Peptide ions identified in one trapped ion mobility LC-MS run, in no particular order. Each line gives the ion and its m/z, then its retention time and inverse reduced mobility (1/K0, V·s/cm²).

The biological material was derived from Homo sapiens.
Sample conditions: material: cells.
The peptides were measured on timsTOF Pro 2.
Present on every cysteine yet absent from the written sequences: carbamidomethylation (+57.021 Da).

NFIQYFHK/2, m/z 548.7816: 62.9 min, 1/K0 0.850
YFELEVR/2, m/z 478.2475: 69.1 min, 1/K0 0.830
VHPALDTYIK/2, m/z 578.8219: 52.9 min, 1/K0 0.879
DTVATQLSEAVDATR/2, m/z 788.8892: 82.5 min, 1/K0 1.001
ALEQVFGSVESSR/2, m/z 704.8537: 73.7 min, 1/K0 0.960
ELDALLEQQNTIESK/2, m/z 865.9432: 79.1 min, 1/K0 1.068
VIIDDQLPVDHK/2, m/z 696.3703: 61.6 min, 1/K0 0.958
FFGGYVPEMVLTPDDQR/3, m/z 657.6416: 100.8 min, 1/K0 0.848
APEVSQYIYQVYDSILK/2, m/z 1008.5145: 111.6 min, 1/K0 1.155
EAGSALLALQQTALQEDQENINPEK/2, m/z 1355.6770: 96.7 min, 1/K0 1.329
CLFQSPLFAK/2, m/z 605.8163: 89.5 min, 1/K0 0.907
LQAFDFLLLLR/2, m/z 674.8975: 115.6 min, 1/K0 0.948
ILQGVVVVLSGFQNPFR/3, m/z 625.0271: 111.5 min, 1/K0 0.915
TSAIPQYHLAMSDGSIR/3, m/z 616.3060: 72.3 min, 1/K0 0.807
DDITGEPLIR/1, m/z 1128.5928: 66.8 min, 1/K0 1.500
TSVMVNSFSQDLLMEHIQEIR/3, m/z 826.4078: 100.0 min, 1/K0 1.020
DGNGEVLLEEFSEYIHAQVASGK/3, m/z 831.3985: 111.3 min, 1/K0 0.938
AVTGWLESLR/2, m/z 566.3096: 87.6 min, 1/K0 0.872
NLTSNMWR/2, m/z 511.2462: 57.4 min, 1/K0 0.811
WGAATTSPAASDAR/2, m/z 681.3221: 44.0 min, 1/K0 0.925
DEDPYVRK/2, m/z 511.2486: 14.3 min, 1/K0 0.797
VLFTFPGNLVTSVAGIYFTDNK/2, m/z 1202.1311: 116.7 min, 1/K0 1.276
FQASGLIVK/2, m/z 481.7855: 60.5 min, 1/K0 0.805
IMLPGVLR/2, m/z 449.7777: 79.3 min, 1/K0 0.770
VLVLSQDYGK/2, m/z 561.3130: 58.9 min, 1/K0 0.894
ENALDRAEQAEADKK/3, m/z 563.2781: 41.4 min, 1/K0 0.802
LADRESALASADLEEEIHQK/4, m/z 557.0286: 68.6 min, 1/K0 0.841
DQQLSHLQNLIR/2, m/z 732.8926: 72.9 min, 1/K0 1.004
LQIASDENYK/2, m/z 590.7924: 47.3 min, 1/K0 0.870
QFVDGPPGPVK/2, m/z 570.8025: 54.5 min, 1/K0 0.839
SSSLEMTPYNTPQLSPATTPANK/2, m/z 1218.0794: 79.6 min, 1/K0 1.239
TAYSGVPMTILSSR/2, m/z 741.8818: 84.2 min, 1/K0 0.987
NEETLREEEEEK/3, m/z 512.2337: 33.2 min, 1/K0 0.775
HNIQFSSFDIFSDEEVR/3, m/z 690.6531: 96.1 min, 1/K0 0.861
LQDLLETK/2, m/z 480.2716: 55.4 min, 1/K0 0.794
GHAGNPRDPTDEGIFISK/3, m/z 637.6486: 50.9 min, 1/K0 0.829
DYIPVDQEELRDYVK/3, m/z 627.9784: 85.6 min, 1/K0 0.862
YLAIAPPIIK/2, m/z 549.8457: 86.1 min, 1/K0 0.879
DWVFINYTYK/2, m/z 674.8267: 100.0 min, 1/K0 0.932
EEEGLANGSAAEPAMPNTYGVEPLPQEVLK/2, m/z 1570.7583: 96.7 min, 1/K0 1.413
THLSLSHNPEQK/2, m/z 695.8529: 15.0 min, 1/K0 0.969
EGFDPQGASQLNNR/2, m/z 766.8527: 54.7 min, 1/K0 0.989
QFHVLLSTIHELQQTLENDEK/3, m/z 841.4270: 106.1 min, 1/K0 0.994
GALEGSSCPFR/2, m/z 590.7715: 50.2 min, 1/K0 0.872
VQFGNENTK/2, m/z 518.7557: 33.8 min, 1/K0 0.809
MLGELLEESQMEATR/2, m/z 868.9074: 89.2 min, 1/K0 1.021
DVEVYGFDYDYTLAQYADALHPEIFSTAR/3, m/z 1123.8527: 112.8 min, 1/K0 1.069
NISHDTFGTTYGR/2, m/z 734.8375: 45.9 min, 1/K0 0.970
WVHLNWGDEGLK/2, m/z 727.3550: 81.2 min, 1/K0 0.965
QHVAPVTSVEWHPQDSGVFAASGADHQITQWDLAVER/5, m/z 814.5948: 94.5 min, 1/K0 1.033
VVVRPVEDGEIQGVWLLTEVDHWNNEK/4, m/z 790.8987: 104.4 min, 1/K0 0.944
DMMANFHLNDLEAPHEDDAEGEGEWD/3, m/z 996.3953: 99.9 min, 1/K0 0.962
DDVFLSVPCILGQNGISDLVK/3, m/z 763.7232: 113.2 min, 1/K0 0.906
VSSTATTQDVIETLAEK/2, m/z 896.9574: 95.9 min, 1/K0 1.100
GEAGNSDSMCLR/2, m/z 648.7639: 39.7 min, 1/K0 0.898
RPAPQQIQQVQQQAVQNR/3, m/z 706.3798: 48.4 min, 1/K0 0.855
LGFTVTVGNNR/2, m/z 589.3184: 65.6 min, 1/K0 0.868
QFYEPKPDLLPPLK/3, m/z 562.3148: 85.5 min, 1/K0 0.833